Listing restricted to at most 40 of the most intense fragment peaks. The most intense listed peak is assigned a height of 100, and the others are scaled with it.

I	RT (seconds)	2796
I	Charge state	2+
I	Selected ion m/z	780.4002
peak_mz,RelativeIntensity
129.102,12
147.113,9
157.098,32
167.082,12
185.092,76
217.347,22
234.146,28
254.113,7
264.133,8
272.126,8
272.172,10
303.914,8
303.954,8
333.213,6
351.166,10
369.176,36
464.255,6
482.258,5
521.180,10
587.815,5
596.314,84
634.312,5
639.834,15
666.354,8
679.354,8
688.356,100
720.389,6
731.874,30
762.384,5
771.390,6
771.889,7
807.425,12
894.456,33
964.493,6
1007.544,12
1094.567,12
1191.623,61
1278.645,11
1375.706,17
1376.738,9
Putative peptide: PSPSPSLSSTQSAVSK
Certainty: 0.99
Formula: C65H110N18O26
Calculated mass: 1558.7839 Da
Bond coverage: 12 of 15
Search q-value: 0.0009
Protein match: NADH dehydrogenase [ubiquinone] iron-sulfur protein 7, mitochondrial (Ndufs7, Q9DC70)
Neutral mass: 1558.786 Da
Labelled peaks: 147.113 is y(1), 234.146 is y(2), 333.213 is y(3), 720.389 is y(7), 807.425 is y(8), 894.456 is y(9), 1007.544 is y(10), 1094.567 is y(11), 1191.623 is y(12), 596.314 is y(12)(2+), 1278.645 is y(13), 639.834 is y(13)(2+), 1375.706 is y(14), 688.356 is y(14)(2+), 731.874 is y(15)(2+), 185.092 is b(2), 369.176 is b(4), 666.354 is b(7), 129.102 is y(1)-H2O, 679.354 is y(14)-H2O(2+), 167.082 is b(2)-H2O, 264.133 is b(3)-H2O, 351.166 is b(4)-H2O, 157.098 is a(2), 771.390 is parent-H2O(2+), 771.889 is parent-NH3(2+), 254.113 is internal SPS-H2O, 272.126 is internal SPS, 482.258 is internal PSPSL

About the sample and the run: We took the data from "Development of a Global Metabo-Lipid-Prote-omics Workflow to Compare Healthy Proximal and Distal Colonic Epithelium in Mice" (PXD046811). Species of origin: Mus musculus. Sample conditions: genotype: wild type; health: healthy. Peptides were produced with trypsin as the protease. For these measurements the instrument was Q Exactive HF-X and fragmentation was done by HCD.